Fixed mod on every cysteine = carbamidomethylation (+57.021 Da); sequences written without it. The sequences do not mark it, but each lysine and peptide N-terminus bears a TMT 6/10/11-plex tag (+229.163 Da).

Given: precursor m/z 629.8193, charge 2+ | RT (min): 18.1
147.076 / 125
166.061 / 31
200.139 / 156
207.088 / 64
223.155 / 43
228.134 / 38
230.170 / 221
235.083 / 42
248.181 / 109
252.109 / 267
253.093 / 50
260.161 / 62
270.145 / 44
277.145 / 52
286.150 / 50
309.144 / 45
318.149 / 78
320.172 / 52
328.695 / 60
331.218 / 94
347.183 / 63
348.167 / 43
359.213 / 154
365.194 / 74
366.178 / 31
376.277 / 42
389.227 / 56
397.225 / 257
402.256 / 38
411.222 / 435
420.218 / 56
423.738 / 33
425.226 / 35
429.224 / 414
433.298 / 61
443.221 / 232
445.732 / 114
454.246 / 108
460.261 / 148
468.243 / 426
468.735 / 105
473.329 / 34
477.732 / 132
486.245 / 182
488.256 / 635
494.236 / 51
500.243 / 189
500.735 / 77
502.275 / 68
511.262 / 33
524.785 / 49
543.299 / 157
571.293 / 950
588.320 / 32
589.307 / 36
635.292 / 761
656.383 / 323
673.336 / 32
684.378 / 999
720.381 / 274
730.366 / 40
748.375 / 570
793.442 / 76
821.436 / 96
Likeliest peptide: EEM[+15.9949]IHNLQ
Match probability: 0.99
Chemical formula: C50[13C]4H88N13[15N]O18S
Backbone bonds with an ion: 7 of 7
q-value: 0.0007
Interpreted peaks: b4-CH4SO = 684.38 | b3-CH4SO = 571.29 | b3 = 635.29 | b2 = 488.26 | b4 = 748.38 | a4 = 720.38 | b5 2+ = 443.22 | tag ion = 230.17 | b6 2+ = 500.24 | b1 = 359.21 | a2 = 460.26 | y1 = 147.08 | b5-CH4SO = 821.44 | a1 = 331.22 | int IHN = 365.19 | y2 = 260.16 | y4-NH3 = 494.24 | b4-H2O = 730.37 | y4 = 511.26

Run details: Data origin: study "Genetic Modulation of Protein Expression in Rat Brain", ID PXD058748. Species: Rattus norvegicus. Experimental condition: material: whole brain. The digesting enzyme was trypsin. How were the spectra acquired? On Orbitrap Fusion, using HCD.